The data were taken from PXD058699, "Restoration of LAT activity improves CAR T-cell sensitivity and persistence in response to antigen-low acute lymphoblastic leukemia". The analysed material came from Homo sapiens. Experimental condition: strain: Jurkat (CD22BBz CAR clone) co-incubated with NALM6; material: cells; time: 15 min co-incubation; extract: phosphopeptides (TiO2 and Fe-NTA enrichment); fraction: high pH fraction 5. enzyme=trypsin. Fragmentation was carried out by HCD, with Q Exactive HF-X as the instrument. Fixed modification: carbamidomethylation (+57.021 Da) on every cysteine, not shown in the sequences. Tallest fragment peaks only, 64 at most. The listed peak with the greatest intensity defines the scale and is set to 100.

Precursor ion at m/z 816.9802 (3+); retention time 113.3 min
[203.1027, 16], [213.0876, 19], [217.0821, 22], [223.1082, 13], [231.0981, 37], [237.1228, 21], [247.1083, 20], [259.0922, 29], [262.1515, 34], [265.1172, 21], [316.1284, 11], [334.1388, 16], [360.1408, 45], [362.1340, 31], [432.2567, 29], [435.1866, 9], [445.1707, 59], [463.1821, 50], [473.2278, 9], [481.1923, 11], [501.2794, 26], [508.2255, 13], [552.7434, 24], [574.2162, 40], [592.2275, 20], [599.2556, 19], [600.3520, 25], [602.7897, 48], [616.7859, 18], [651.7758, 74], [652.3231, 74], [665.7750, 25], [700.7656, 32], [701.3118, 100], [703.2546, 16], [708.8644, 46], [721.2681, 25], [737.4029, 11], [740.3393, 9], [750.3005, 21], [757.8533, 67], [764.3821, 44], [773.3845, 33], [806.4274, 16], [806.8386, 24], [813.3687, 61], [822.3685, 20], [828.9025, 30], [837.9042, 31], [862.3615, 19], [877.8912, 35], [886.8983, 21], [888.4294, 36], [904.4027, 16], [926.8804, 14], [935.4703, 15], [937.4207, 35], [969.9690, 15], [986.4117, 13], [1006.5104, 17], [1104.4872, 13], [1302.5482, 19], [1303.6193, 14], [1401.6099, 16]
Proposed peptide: ESYTEEIVS(ph)EAES(ph)HVS(ph)GISR (near certain)
Mods: phosphorylation on S9, phosphorylation on S13 and phosphorylation on S16
Chemical formula: C92H148N25O47P3
Calculated monoisotopic mass: 2447.9172 Da
Precursor mass error: +0.6 ppm
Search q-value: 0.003
Source protein: Deoxynucleotidyltransferase terminal-interacting protein 2 (DNTTIP2, Q5QJE6)
Organism: Homo sapiens
Observed mass: 2447.919 Da
Stretches of unproven order: E1-S2, Y3-T4, E5-V15, G17-I18, S19-R20
Labelled peaks:
- 262.1515: y(2)
- 432.2567: y(4)
- 599.2556: y(5)
- 217.0821: b(2)
- 481.1923: b(4)
- 501.2794: y(5)-H3PO4
- 600.3520: y(6)-H3PO4
- 737.4029: y(7)-H3PO4
- 904.4027: y(8)-H3PO4
- 1104.4872: y(10)-H3PO4
- 552.7434: y(10)-H3PO4++
- 700.7656: y(12)-H3PO4++
- 750.3005: y(13)-H3PO4++
- 806.8386: y(14)-H3PO4++
- 986.4117: y(17)-H3PO4++
- 362.1340: b(3)-H2O
- 463.1821: b(4)-H2O
- 592.2275: b(5)-H2O
- 721.2681: b(6)-H2O
- 360.1408: TEE internal
- 473.2278: TEEI internal